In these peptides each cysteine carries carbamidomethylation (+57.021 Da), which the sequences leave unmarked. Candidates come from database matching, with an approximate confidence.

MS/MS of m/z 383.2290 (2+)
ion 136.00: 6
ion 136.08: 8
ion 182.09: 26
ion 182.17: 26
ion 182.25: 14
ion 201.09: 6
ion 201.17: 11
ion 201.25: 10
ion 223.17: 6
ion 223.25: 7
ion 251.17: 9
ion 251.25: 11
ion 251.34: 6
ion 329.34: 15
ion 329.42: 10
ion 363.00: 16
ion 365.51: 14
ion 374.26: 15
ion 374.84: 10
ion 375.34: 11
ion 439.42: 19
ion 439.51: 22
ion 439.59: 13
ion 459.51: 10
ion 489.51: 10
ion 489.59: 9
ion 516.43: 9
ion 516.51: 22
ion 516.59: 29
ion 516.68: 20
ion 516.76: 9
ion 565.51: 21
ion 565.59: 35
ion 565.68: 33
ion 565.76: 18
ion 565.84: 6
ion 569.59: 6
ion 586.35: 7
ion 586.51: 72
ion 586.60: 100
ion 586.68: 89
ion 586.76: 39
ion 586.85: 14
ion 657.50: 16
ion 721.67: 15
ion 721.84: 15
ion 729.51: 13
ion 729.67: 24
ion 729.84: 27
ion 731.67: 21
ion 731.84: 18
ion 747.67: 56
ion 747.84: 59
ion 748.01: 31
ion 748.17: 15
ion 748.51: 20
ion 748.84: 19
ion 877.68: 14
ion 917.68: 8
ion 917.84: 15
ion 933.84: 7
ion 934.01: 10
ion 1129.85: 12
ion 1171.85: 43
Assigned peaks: y5 565.59, b2 201.17, imm Y 136.08
Proposed peptide: VTIAYAK, probability 55%
Neutral mass: 764.443 Da

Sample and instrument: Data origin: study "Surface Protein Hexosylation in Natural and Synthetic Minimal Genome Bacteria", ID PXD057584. Species listed for the study: Mycoplasmoides genitalium G37 and Mycoplasma mycoides subsp. capri str. GM12. Experimental condition: strain: JCVI-Syn3A; material: membrane-enriched cell fraction; genotype: synthetic minimal genome; medium: SP4 medium with 3 mg/mL maltose; time: stationary phase; extract: trypsin/Lys-C digest, C18 cleanup. Peptides were generated by digestion with trypsin. Spectra were acquired on LTQ Orbitrap Velos Pro. The fragment scans are low resolution (about ±0.5 m/z).